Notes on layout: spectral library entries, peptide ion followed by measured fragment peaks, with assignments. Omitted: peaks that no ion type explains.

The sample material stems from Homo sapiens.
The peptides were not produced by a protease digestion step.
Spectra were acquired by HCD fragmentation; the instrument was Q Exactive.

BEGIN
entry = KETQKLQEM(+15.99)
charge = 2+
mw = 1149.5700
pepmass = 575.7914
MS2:
m/z: 84.045; rel_int: 32; assignment: Imm-E-H2O / m/z: 84.081; rel_int: 100; assignment: Imm-K-NH3 / m/z: 86.097; rel_int: 32; assignment: Imm-L/I / m/z: 101.071; rel_int: 21; assignment: Imm-Q / m/z: 101.108; rel_int: 7; assignment: a1 / m/z: 102.055; rel_int: 7; assignment: Imm-E / m/z: 166.053; rel_int: 28; assignment: y1 / m/z: 240.134; rel_int: 32; assignment: b2-H2O / m/z: 258.145; rel_int: 16; assignment: b2 / m/z: 277.085; rel_int: 29; assignment: y2-H2O /
m/z: 295.094; rel_int: 10; assignment: y2 / m/z: 405.146; rel_int: 7; assignment: y3-H2O / m/z: 536.236; rel_int: 8; assignment: y4 / m/z: 543.795; rel_int: 57; assignment: precursor-CH4SO 2+ / m/z: 566.789; rel_int: 35; assignment: precursor-H2O 2+ / m/z: 567.278; rel_int: 49; assignment: precursor-NH3 2+ / m/z: 856.490; rel_int: 16; assignment: b7 / m/z: 893.440; rel_int: 43; assignment: y7 / m/z: 1022.486; rel_int: 19; assignment: y8
END
Confidence: 99%

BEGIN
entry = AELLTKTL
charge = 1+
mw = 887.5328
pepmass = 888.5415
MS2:
m/z: 84.081; rel_int: 16; assignment: Imm-K-NH3 / m/z: 86.097; rel_int: 23; assignment: Imm-L/I / m/z: 201.087; rel_int: 25; assignment: b2 / m/z: 212.140; rel_int: 9; assignment: int. TK-H2O / m/z: 215.139; rel_int: 9; assignment: y2-H2O / m/z: 230.150; rel_int: 95; assignment: int. TK / m/z: 243.133; rel_int: 11; assignment: int. EL / m/z: 314.171; rel_int: 100; assignment: b3 / m/z: 328.222; rel_int: 12; assignment: int. LLT / m/z: 343.234; rel_int: 21; assignment: y3-H2O /
m/z: 361.244; rel_int: 62; assignment: y3 / m/z: 399.261; rel_int: 17; assignment: a4 / m/z: 427.255; rel_int: 44; assignment: b4 / m/z: 444.282; rel_int: 14; assignment: y4-H2O / m/z: 462.292; rel_int: 53; assignment: y4 / m/z: 500.308; rel_int: 15; assignment: a5 / m/z: 510.292; rel_int: 30; assignment: b5-H2O / m/z: 528.302; rel_int: 72; assignment: b5 / m/z: 557.364; rel_int: 9; assignment: y5-H2O / m/z: 575.377; rel_int: 20; assignment: y5 /
m/z: 638.387; rel_int: 17; assignment: b6-H2O / m/z: 656.397; rel_int: 25; assignment: b6 / m/z: 688.456; rel_int: 23; assignment: y6 / m/z: 739.435; rel_int: 22; assignment: b7-H2O / m/z: 757.442; rel_int: 86; assignment: b7 / m/z: 870.526; rel_int: 36; assignment: precursor-H2O
END
Confidence: 99%

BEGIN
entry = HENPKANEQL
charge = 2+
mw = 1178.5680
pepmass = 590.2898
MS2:
m/z: 84.045; rel_int: 28; assignment: Imm-E-H2O / m/z: 84.081; rel_int: 42; assignment: Imm-K-NH3 / m/z: 86.097; rel_int: 44; assignment: Imm-L/I / m/z: 101.071; rel_int: 19; assignment: Imm-Q / m/z: 102.055; rel_int: 23; assignment: Imm-E / m/z: 110.072; rel_int: 100; assignment: Imm-H / m/z: 132.102; rel_int: 14; assignment: y1 / m/z: 239.114; rel_int: 14; assignment: a2 / m/z: 243.134; rel_int: 21; assignment: y2-NH3 / m/z: 267.109; rel_int: 44; assignment: b2 /
m/z: 363.142; rel_int: 20; assignment: b3-H2O / m/z: 381.151; rel_int: 15; assignment: b3 / m/z: 516.233; rel_int: 12; assignment: b9-NH3 2+ / m/z: 524.744; rel_int: 16; assignment: b9 2+ / m/z: 581.783; rel_int: 34; assignment: precursor-NH3 2+ / m/z: 799.434; rel_int: 21; assignment: y7 / m/z: 913.468; rel_int: 20; assignment: y8 / m/z: 920.420; rel_int: 13; assignment: b8 / m/z: 1042.507; rel_int: 12; assignment: y9
END
Confidence: 99%